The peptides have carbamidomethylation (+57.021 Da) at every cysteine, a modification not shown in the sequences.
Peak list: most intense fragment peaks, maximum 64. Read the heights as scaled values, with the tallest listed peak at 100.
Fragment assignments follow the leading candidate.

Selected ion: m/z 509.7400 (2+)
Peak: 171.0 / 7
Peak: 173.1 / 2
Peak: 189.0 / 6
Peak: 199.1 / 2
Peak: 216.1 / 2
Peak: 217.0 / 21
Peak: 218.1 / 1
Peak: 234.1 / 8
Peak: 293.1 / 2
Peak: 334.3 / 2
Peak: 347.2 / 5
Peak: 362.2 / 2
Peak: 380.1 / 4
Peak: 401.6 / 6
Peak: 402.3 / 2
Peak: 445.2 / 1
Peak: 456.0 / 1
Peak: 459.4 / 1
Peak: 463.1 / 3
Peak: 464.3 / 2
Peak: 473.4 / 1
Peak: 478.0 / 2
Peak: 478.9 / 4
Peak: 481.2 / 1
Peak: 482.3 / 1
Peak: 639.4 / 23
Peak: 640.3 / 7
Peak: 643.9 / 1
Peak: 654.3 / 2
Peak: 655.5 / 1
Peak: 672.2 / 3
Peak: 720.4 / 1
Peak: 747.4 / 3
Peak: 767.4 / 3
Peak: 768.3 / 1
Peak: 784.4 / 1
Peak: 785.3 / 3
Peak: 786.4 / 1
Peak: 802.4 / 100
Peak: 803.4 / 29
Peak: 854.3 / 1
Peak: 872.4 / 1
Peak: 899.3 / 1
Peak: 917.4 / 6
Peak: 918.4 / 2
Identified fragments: y2 +SK = 234.1; y3 +I = 347.2; y5 +EY = 639.4; y6 +Y = 802.4; y6 2+ = 401.6; y7 +D = 917.4; b2 +TD = 217.0; b3 +Y = 380.1; b5 +EY = 672.2; y2-H2O = 216.1; b5-H2O = 654.3; b6-H2O = 767.4; a2 = 189.0; y5 M+1 = 640.3; b6-H2O M+1 = 768.3; y6 M+1 = 803.4; y7 M+1 = 918.4
Likeliest peptide: TDYEYISK
Match probability: 0.99
Not ruled out: -
Modified residues: none
Elemental formula: C46H67N9O17
Calculated monoisotopic mass: 1017.4655 Da
Precursor mass error: -0.0 ppm
Matched intensity: 81%
Bonds covered: 5 of 7
Species: Mesomycoplasma hyopneumoniae
Residues whose order the peaks leave open: E4-Y5, S7-K8

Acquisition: Organisms in this study: Mesomycoplasma hyopneumoniae 232 and Mycoplasma feriruminatoris. The proteins had been digested by trypsin. Peptides were fragmented with CID and the spectra were recorded on LTQ Orbitrap Velos. The fragment scans are low resolution (about ±0.5 m/z).